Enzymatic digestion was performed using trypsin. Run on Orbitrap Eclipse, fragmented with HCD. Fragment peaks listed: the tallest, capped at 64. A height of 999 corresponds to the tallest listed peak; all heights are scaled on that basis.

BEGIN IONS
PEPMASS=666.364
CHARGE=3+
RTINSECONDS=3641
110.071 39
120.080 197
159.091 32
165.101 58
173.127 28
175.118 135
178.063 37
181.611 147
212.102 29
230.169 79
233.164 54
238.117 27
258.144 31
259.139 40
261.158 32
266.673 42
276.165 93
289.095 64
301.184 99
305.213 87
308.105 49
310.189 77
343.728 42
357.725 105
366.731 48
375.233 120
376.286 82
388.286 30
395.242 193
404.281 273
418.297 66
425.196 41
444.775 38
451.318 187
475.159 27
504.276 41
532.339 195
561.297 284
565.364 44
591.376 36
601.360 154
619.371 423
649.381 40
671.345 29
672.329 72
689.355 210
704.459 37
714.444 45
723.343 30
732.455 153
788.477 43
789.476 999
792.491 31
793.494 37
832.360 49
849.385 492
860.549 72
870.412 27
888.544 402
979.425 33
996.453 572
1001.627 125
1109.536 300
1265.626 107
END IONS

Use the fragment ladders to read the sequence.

The precursor is at m/z 666.364, its charge is 3+, and its neutral mass is 1996.070 Da.

y series, C-terminal end first, starting from the mass of water plus a proton (19.018):
y1 175.118: +156.100 = R
y2 276.165: +101.047 = T
y3 375.233: +99.068 = V
y4 504.276: +129.043 = E
y5 561.297: +57.021 = G
y6 689.355: +128.058 = Q
y7 849.385: +160.030 = C(+57.02)
y8 996.453: +147.068 = F
y9 1109.536: +113.083 = L/I
y(n) 1265.626: +156.090 = a gap that may be R, or G + V (this step gives no order)
Whole peptide (MH+) minus the last y ion: 731.45 = an unread stretch

Start at 1.007 (a proton) and follow the b series from the N-terminus:
b1 404.281: +403.274 = V with the terminal +304.21
b2 532.339: +128.058 = Q
b3 619.371: +87.032 = S
b4 732.455: +113.084 = L/I
b5 789.476: +57.021 = G
b6 888.544: +99.068 = V
b7 1001.627: +113.083 = L/I

[TMTpro]-VQSLGVLFC[Carbamidomethyl]QGEVTR, calculated mass 1996.074 Da, is the peptide that was matched. The masses do not tell L from I, so that choice is not read from the ladders.

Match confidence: secure
Fragment assignments: b5 = 789.476, y8 = 996.453, y7 = 849.385, b3 = 619.371, b6 = 888.544, y9 = 1109.536, y5 = 561.297, b1 = 404.281, y6 = 689.355, F immonium = 120.080, b2 = 532.339, b3-18 = 601.360, b4 = 732.455, y1 = 175.118, b7 = 1001.627, y3 = 375.233, y11 = 1265.626, y2 = 276.165, cleaved tag = 305.213, a1 = 376.286, a6 = 860.549, y6-17 = 672.329, internal-C[Carbamidomethyl]Q = 289.095, internal-LF-28 = 233.164, y7-17 = 832.360, internal-FC[Carbamidomethyl] = 308.105, b4-18 = 714.444, y4 = 504.276, y7^2+ = 425.196, y2-17 = 259.139, a4 = 704.459, a3 = 591.376, y8-17 = 979.425, internal-LF = 261.158, internal-SLG = 258.144, y6-18 = 671.345, internal-C[Carbamidomethyl]QGE = 475.159